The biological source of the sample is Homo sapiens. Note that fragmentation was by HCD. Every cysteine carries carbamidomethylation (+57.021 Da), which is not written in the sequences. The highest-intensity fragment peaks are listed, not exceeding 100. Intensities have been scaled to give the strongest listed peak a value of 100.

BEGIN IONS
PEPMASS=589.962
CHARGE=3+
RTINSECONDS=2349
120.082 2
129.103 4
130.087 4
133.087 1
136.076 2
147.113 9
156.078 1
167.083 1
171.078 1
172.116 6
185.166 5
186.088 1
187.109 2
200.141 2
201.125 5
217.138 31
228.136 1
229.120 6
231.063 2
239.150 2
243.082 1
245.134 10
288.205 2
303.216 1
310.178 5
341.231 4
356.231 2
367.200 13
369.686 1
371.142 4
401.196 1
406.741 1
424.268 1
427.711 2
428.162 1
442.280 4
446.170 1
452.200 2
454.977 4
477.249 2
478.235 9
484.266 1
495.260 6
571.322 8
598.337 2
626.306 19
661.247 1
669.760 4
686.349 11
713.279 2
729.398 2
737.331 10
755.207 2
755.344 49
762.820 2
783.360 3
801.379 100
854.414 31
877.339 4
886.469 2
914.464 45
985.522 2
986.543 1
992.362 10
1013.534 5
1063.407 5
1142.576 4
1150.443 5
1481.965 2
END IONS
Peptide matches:
1. RIATEDDLVEMQGYK (99%)
Mods: none; Formula: C75H122N20O27S; Calculated monoisotopic mass: 1766.8509 Da; Matched intensity: 74%; Protein: Mitofusin-1 (MFN1, Q8IWA4); Position in protein: 47-61; Precursor neutral mass: 1766.864 Da
Identified fragments: y1-H2O = 129.103 | y1-NH3 = 130.087 | Imm-Y = 136.076 | y1 = 147.113 | internal QG = 186.088 | internal DL-CO = 201.125 | internal DL = 229.120 | internal DD = 231.063 | y2 = 310.178 | b3 = 341.231 | y3 = 367.200 | b7 2+ = 401.196 | b4-H2O = 424.268 | y7 2+ = 427.711 | b4 = 442.280 | internal EMQG = 446.170 | y4-H2O = 477.249 | y4-NH3 = 478.235 | y4 = 495.260 | b5 = 571.322 | y5 = 626.306 | b6 = 686.349 | y6-H2O = 737.331 | y6 = 755.344 | b7 = 801.379 | y7 = 854.414 | a8 = 886.469 | b8 = 914.464 | b9 = 1013.534 | b10 = 1142.576